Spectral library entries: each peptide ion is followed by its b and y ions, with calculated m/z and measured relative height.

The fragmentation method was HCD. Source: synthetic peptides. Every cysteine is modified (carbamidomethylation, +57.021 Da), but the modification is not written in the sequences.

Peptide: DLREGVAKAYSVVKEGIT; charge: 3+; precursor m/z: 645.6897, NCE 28
(120.066, 807) (y1)
(229.118, 356) (b2)
(233.150, 89) (y2)
(290.171, 53) (y3)
(385.219, 138) (b3)
(435.246, 248) (b8++)
(470.764, 999) (b9++)
(547.309, 183) (y5)
(552.296, 648) (b10++)
(595.812, 155) (b11++)
(597.840, 87) (y11++)
(633.359, 82) (y12++)
(670.352, 269) (b6)
(694.880, 464) (b13++)
(741.389, 746) (b7)
(745.445, 226) (y7)
(758.928, 251) (b14++)
(823.449, 92) (b15++)
(832.477, 619) (y8)
(851.960, 153) (b16++)
(853.975, 124) (y16++)
(869.484, 285) (b8)
(908.502, 429) (b17++)
(995.541, 385) (y9)
(1066.578, 243) (y10)

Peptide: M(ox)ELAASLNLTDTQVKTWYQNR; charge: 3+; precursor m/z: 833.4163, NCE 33
(175.119, 192) (y1)
(277.085, 979) (b2)
(289.162, 89) (y2)
(390.169, 999) (b3)
(417.220, 194) (y3)
(461.206, 163) (b4)
(498.257, 50) (y7++)
(580.284, 335) (y4)
(662.344, 136) (y10++)
(719.857, 56) (y11++)
(766.363, 385) (y5)
(770.381, 131) (y12++)
(826.923, 84) (y13++)
(867.411, 784) (y6)
(883.945, 169) (y14++)
(940.487, 111) (y15++)
(984.003, 195) (y16++)
(995.506, 692) (y7)
(1019.521, 188) (y17++)
(1055.040, 201) (y18++)
(1094.574, 367) (y8)
(1111.582, 85) (y19++)
(1222.633, 245) (y9)
(1323.680, 321) (y10)
(1438.707, 279) (y11)
(1539.755, 397) (y12)
(1652.839, 126) (y13)
(1766.882, 106) (y14)

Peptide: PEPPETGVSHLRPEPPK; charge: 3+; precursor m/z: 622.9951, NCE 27
(147.113, 126) (y1)
(227.103, 510) (b2)
(244.166, 83) (y2)
(324.155, 23) (b3)
(341.218, 216) (y3)
(608.844, 25) (y11++)
(650.836, 210) (b12++)
(659.367, 54) (y12++)
(699.362, 93) (b13++)
(723.889, 69) (y13++)
(772.415, 365) (y14++)
(820.941, 999) (y15++)
(885.463, 38) (y16++)
(1060.590, 21) (y9)
(1300.664, 23) (b12)

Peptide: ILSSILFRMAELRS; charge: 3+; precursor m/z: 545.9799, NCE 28
(106.050, 51) (y1)
(227.175, 119) (b2)
(314.207, 48) (b3)
(375.235, 35) (y3)
(505.266, 28) (y8++)
(561.808, 43) (y9++)
(618.350, 36) (y10++)
(661.866, 77) (y11++)
(705.382, 999) (y12++)
(761.924, 238) (y13++)

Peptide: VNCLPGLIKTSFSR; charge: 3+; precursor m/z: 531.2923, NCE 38
(175.119, 100) (y1)
(214.119, 205) (b2)
(262.151, 33) (y2)
(299.153, 2) (y5++)
(363.201, 59) (y6++)
(374.149, 94) (b3)
(409.219, 46) (y3)
(419.743, 28) (y7++)
(476.285, 43) (y8++)
(496.251, 150) (y4)
(504.795, 173) (y9++)
(553.322, 999) (y10++)
(597.299, 492) (y5)
(609.864, 95) (y11++)
(641.308, 4) (b6)
(689.879, 19) (y12++)
(709.379, 15) (b13++)
(725.394, 510) (y6)
(746.901, 11) (y13++)
(754.392, 2) (b7)
(838.478, 261) (y7)
(951.562, 54) (y8)
(1008.584, 146) (y9)
(1105.636, 563) (y10)
(1218.720, 23) (y11)

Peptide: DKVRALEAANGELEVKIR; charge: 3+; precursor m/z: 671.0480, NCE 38
(175.119, 999) (y1)
(244.129, 88) (b2)
(285.672, 36) (b5++)
(288.203, 260) (y2)
(342.214, 28) (b6++)
(343.198, 36) (b3)
(379.250, 123) (y6++)
(406.735, 114) (b7++)
(416.298, 326) (y3)
(442.253, 191) (b8++)
(472.282, 76) (y8++)
(477.772, 51) (b9++)
(499.299, 71) (b4)
(515.366, 670) (y4)
(529.304, 28) (y9++)
(563.304, 100) (b11++)
(564.822, 27) (y10++)
(570.336, 95) (b5)
(627.826, 46) (b12++)
(644.409, 674) (y5)
(683.420, 126) (b6)
(757.493, 673) (y6)
(798.423, 27) (b15++)
(812.462, 323) (b7)
(883.500, 266) (b8)
(884.507, 182) (y16++)
(886.536, 154) (y7)
(943.557, 338) (y8)
(954.537, 258) (b9)
(1057.600, 198) (y9)
(1068.580, 65) (b10)
(1125.601, 50) (b11)
(1128.637, 46) (y10)
(1254.644, 71) (b12)

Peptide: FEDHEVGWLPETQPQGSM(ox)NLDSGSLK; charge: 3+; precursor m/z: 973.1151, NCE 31
(147.113, 125) (y1)
(260.197, 83) (y2)
(347.229, 59) (y3)
(404.250, 86) (y4)
(491.282, 310) (y5)
(529.204, 105) (b4)
(534.255, 45) (y10++)
(606.309, 226) (y6)
(675.322, 852) (y13++)
(719.393, 60) (y7)
(757.315, 312) (b6)
(814.337, 250) (b7)
(833.436, 101) (y8)
(902.923, 124) (y17++)
(1000.416, 548) (b8)
(1067.504, 105) (y10)
(1113.500, 999) (b9)
(1124.525, 343) (y11)
(1339.595, 75) (b11)
(1349.637, 725) (y13)
(1440.643, 49) (b12)
(1568.702, 107) (b13)

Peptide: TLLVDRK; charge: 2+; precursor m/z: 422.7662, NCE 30
(147.113, 133) (y1)
(215.139, 421) (b2)
(303.214, 113) (y2)
(315.700, 136) (y5++)
(328.223, 38) (b3)
(372.242, 89) (y6++)
(418.241, 142) (y3)
(517.309, 398) (y4)
(630.393, 999) (y5)
(743.477, 36) (y6)